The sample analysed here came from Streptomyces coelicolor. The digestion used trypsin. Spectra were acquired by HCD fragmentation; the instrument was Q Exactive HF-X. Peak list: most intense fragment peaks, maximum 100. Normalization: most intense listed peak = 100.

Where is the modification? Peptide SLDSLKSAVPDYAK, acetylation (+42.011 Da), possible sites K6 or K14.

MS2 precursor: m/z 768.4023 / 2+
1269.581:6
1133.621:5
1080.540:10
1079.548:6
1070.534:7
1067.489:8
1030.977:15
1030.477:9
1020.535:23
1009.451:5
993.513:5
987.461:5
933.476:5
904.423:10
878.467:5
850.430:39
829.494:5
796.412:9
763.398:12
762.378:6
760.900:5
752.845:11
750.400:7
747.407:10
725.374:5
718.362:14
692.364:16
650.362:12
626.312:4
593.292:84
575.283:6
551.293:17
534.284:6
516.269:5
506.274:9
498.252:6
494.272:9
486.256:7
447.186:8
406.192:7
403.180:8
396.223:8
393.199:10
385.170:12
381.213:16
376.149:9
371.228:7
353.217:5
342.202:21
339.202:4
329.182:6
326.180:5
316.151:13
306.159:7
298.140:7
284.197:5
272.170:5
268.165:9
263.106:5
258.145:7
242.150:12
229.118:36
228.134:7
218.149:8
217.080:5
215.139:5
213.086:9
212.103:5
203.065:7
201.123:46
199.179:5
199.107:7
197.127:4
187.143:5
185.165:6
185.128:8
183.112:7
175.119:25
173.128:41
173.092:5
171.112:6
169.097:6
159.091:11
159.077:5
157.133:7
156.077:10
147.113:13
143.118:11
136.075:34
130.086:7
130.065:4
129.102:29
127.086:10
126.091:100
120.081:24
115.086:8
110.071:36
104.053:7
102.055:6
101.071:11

The modification resides on K6; written in full, SLDSLK[Acetyl]SAVPDYAK. y5 at 593.292, y6 at 692.364 and y8 at 850.430 can be explained by K6 but not by K14.

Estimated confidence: near certain
Labelled peaks: 126.091 -> immonium K(ac)-NH3, 129.102 -> y1-H2O, 130.086 -> y1-NH3, 136.075 -> immonium Y, 143.118 -> immonium K(ac), 147.113 -> y1, 173.128 -> a2, 183.112 -> b2-H2O, 201.123 -> b2, 218.149 -> y2, 258.145 -> internal SAV, 268.165 -> internal AVP, 298.140 -> b3-H2O, 316.151 -> b3, 329.182 -> internal K[Acetyl]SA, 353.217 -> internal SLK[Acetyl]-H2O, 371.228 -> internal SLK[Acetyl], 376.149 -> internal PDY, 381.213 -> y3, 385.170 -> b4-H2O, 403.180 -> b4, 447.186 -> internal PDYA, 486.256 -> internal DSLK[Acetyl], 498.252 -> b5-H2O, 516.269 -> b5, 575.283 -> y5-H2O, 593.292 -> y5, 692.364 -> y6, 763.398 -> y7, 850.430 -> y8, 1020.535 -> y9, 1133.621 -> y10